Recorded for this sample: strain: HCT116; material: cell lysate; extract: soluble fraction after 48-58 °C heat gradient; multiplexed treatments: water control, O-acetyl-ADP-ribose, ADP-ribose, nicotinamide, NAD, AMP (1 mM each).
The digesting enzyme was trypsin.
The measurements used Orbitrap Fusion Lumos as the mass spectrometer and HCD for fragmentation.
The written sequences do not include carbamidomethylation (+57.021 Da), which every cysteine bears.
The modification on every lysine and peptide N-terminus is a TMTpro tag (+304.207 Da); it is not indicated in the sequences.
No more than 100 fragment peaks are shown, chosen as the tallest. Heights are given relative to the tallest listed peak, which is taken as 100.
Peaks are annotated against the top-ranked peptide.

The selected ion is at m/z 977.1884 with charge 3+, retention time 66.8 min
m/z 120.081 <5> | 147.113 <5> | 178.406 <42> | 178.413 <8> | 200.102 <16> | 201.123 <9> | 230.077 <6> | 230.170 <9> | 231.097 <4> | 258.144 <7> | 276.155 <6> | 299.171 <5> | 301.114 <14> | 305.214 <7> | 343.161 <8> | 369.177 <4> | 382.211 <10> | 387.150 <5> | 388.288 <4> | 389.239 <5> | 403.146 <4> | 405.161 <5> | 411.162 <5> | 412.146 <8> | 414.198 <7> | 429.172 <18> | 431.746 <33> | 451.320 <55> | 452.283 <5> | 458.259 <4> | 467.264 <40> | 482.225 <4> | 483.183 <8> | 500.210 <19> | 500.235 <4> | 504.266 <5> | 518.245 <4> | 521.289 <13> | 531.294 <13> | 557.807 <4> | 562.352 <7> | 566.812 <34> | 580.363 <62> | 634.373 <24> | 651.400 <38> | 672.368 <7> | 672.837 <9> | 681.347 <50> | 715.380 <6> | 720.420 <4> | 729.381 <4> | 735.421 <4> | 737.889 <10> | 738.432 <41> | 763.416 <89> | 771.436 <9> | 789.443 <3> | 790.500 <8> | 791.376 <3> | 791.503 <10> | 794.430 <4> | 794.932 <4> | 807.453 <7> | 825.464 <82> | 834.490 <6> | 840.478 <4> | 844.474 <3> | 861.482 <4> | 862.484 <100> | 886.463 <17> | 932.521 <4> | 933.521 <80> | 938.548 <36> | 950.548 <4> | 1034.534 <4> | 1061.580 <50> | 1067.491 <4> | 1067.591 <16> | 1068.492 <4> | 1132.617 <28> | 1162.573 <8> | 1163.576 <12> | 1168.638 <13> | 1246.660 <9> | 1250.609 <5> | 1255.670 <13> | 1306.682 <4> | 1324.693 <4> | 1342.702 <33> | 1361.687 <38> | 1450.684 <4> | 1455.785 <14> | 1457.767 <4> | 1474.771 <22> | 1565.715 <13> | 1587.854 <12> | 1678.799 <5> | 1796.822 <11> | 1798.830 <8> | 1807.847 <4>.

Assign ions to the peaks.
int(AQ): 200.10
int(IS): 201.12
int(ND): 230.08
int(TE): 231.10
int(VAQ): 299.17
int(AND): 301.11
whole tag: 305.21
int(NDI): 343.16
int(SSTE): 405.16
int(ANDI): 414.20
int(QAND): 429.17
y1: 451.32
b2: 521.29
y2-H2O: 562.35
y2: 580.36
b3: 634.37
y3: 651.40
y4-H2O: 720.42
a4: 735.42
y4: 738.43
b4: 763.42
y5-H2O: 807.45
y5: 825.46
a5: 834.49
b5-H2O: 844.47
b5: 862.48
b6: 933.52
y6: 938.55
y17++: 1034.53
b7: 1061.58
y7: 1067.59
b8: 1132.62
y8: 1168.64
b9: 1246.66
y9: 1255.67
y10-H2O: 1324.69
y10: 1342.70
b10: 1361.69
y11: 1455.79
b11: 1474.77
b12: 1587.85

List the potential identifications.
SEIEVAQANDIISSTEISSAEK [99%]